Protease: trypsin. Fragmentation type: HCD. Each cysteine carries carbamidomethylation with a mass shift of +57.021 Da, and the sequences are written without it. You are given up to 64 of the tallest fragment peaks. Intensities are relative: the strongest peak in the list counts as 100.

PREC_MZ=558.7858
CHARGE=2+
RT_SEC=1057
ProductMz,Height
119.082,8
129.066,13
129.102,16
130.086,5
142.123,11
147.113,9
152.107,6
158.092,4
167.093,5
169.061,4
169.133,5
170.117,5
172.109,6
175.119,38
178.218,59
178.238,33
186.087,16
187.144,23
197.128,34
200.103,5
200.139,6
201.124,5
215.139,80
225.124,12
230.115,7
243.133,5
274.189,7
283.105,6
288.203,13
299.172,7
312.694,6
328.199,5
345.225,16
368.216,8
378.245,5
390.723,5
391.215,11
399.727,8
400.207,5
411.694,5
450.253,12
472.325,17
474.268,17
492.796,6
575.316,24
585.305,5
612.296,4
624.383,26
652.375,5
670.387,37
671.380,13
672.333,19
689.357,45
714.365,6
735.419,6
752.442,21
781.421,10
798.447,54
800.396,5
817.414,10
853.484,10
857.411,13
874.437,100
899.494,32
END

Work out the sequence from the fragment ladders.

Neutral mass 1115.557 Da (precursor m/z 558.7858, 2+).

y ladder, read from the C-terminal end, beginning with water plus a proton (19.018):
y1 175.119: +156.101 = R
y2 274.189: +99.070 = V
y3 345.225: +71.036 = A
y4 474.268: +129.043 = E
y5 575.316: +101.048 = T
y6 689.357: +114.041 = N
y7 817.414: +128.057 = Q
y8 874.437: +57.023 = G
Difference between MH+ and the last y ion: 242.13 = a gap that could be E + L/I, or K + N

These steps get as far as [gap 242.13]GQNTEAVR, leaving the gaps open.

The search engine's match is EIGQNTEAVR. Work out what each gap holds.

EI accounts for the 242.13 gap (calc. 242.127).
The peptide's calculated mass is 1115.557 Da.

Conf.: 99%
Ions assigned:
  874.437 y8
  215.139 a2
  689.357 y6
  175.119 y1
  575.316 y5
  672.333 y6-NH3
  474.268 y4
  345.225 y3
  857.411 y8-NH3
  225.124 b2-H2O
  817.414 y7
  274.189 y2
  299.172 int IGQ
  243.133 b2
  400.207 y7-H2O++
  800.396 y7-NH3
  328.199 y3-NH3
  158.092 y1-NH3